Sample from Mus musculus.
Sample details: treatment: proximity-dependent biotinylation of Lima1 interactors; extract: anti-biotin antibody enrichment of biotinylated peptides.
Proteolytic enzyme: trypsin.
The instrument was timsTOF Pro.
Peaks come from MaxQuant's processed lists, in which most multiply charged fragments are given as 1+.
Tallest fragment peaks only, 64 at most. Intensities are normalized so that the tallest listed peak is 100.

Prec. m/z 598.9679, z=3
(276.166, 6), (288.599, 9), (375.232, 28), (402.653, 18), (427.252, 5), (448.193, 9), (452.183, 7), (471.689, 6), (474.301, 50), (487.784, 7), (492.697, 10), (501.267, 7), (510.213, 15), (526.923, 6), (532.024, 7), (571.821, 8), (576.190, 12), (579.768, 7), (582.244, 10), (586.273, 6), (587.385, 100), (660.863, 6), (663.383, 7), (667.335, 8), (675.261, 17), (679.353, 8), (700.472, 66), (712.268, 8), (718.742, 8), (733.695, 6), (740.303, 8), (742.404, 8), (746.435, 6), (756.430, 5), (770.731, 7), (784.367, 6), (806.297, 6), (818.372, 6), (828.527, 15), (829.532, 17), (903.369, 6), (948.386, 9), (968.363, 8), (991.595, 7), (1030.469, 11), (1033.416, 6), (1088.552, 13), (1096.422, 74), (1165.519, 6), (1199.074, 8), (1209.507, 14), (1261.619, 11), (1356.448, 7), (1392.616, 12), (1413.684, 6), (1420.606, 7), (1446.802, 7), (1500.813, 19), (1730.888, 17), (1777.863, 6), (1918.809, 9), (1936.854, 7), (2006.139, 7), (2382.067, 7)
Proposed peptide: M[Oxidation]M[Oxidation]SGHVEYQILVVTR
Certainty: 99%
Modifications: oxidation on M1 and oxidation on M2
Precursor error: +0.8 ppm
Intensity explained: 45%
Bonds covered: 10 of 14
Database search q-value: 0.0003
Residues whose order the peaks leave open: S3-H5, T14-R15
Fragment assignments: 587.385 y5 | 700.472 y6 | 474.301 y4 | 375.232 y3 | 1500.813 y13 | 402.653 b7(2+) | 675.261 b6 | 828.527 y7 | 576.190 b5 | 288.599 b5(2+) | 742.404 y13-NH3(2+) | 740.303 b7-CH4SO | 991.595 y8 | 487.784 y8-NH3(2+) | 903.369 b8-CH4SO | 276.166 y2